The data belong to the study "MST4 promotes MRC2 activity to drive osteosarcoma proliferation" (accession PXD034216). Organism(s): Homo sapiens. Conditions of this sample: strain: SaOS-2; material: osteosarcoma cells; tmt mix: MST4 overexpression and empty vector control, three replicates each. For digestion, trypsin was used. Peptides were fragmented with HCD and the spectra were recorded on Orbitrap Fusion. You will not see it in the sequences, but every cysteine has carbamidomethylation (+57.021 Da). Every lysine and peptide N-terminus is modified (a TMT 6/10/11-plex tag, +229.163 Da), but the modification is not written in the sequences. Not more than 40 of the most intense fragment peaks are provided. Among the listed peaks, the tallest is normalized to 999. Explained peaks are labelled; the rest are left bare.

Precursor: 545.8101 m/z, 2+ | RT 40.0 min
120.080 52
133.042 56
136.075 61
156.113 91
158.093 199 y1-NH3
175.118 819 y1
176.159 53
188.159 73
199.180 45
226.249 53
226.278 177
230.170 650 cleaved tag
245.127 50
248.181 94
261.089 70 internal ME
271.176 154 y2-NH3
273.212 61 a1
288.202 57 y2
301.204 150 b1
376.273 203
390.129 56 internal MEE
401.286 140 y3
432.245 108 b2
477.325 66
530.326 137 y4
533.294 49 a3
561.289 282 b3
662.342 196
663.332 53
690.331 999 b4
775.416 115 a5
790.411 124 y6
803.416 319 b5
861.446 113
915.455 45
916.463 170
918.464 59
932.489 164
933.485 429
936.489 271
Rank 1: AMEEILR
P(correct): 0.99
Elemental formula: C44[13C]4H84N11[15N]O14S | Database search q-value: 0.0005 | From protein: Rab GTPase-activating protein 1-like (RABGAP1L, Q5R372) | Location: 58-64 | Observed mass: 1089.606 Da | Stretches of unproven order: none